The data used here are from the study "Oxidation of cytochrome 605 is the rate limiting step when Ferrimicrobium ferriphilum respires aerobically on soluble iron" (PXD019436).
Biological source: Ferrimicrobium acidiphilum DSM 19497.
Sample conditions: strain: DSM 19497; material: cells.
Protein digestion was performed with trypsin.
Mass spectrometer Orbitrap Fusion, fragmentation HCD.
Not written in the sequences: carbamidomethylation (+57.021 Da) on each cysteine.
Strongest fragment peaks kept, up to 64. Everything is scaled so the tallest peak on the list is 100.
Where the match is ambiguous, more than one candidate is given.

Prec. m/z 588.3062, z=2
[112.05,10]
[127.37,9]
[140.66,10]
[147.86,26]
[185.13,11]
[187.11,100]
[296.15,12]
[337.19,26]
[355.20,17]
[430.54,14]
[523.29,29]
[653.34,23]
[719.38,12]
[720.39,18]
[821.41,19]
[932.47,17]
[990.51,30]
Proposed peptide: AGQAEPVPAPAPA (85%)
Modifications: none; Formula: C52H82N14O17; Bond coverage: 3 of 12; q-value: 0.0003; Taxon: Ferrimicrobium acidiphilum; Measured neutral mass: 1174.598 Da; Cleavage: one end was not made by the enzyme; Stretches of unproven order: A1-V7, P8-A9, P10-A11, P12-A13
Fragment annotation:
y_2+	187.11
y_4-H2O+	337.19
y_4+	355.20
y_6+	523.29
b_7+	653.34
b_9+	821.41